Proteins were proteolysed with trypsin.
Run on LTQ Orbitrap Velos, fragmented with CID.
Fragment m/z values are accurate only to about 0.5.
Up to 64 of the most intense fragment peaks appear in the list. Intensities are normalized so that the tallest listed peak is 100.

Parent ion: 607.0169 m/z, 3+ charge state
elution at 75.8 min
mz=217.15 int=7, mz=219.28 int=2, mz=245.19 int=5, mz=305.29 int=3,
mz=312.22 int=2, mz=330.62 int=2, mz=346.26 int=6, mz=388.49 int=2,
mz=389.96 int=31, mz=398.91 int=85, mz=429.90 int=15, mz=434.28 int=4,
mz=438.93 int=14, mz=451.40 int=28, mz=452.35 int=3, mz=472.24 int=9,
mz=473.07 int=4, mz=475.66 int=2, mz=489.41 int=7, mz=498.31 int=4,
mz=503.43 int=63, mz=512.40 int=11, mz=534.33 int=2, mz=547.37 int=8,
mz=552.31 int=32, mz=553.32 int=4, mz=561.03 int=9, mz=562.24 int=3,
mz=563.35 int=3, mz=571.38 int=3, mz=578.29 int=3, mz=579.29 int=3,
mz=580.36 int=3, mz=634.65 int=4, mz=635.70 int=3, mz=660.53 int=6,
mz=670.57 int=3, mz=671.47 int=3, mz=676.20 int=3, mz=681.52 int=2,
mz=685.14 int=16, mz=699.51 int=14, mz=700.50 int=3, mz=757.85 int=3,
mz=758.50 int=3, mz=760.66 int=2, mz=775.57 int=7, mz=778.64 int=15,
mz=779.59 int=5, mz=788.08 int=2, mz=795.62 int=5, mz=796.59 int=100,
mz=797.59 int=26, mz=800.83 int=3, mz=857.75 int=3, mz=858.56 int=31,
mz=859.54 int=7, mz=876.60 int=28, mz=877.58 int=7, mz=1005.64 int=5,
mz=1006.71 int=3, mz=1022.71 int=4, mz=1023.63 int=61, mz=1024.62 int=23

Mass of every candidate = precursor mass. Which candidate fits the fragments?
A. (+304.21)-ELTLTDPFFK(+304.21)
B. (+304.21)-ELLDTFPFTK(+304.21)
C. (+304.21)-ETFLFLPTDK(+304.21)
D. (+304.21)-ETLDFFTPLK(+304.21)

It's B: (+304.21)-ELLDTFPFTK(+304.21).

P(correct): 99%
What each peak is:
  398.91 y4^2
  429.90 b5-18^2
  438.93 b5^2
  451.40 y1
  452.35 y1 iso1
  472.24 y5^2
  503.43 b6-18^2
  512.40 b6^2
  547.37 b2
  552.31 y2
  553.32 y2 iso1
  561.03 b7^2
  660.53 b3
  681.52 y3-18
  685.14 b9^2
  699.51 y3
  700.50 y3 iso1
  775.57 b4
  778.64 y4-18
  796.59 y4
  797.59 y4 iso1
  858.56 b5-18
  859.54 b5-18 iso1
  876.60 b5
  877.58 b5 iso1
  1005.64 b6-18
  1006.71 b6-18 iso1
  1023.63 b6
  1024.62 b6 iso1